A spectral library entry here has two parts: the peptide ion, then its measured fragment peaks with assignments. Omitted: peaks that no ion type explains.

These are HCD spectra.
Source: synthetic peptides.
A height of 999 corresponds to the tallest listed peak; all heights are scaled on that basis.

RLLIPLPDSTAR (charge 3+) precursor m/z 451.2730
496.360 = 999 b4
646.315 = 523 y6
434.235 = 354 y4
468.365 = 336 a4
549.263 = 241 y5
383.276 = 237 b3
678.502 = 216 a6
175.119 = 93 y1
706.497 = 76 b6
323.661 = 73 y6^2+
183.149 = 53 int. IP-CO
213.087 = 52 int. PD
355.282 = 46 a3
629.291 = 40 y6-NH3
185.092 = 38 int. PD-CO
229.129 = 35 y2-NH3
479.332 = 26 b4-NH3
593.413 = 26 b5
300.119 = 26 int. PDS
366.250 = 25 b3-NH3
347.203 = 24 y3
531.253 = 23 y5-H2O
270.192 = 22 b2
158.092 = 22 y1-NH3
532.239 = 22 y5-NH3
628.305 = 21 y6-H2O
416.225 = 20 y4-H2O
246.156 = 19 y2
417.209 = 17 y4-NH3
253.166 = 17 b2-NH3
330.177 = 16 y3-NH3
157.109 = 14 y1-H2O
112.087 = 14 imm(R-NH3)
856.446 = 13 y8
211.144 = 13 int. IP
759.397 = 12 y7
314.656 = 11 y6-H2O^2+
Assignment confidence: 0.99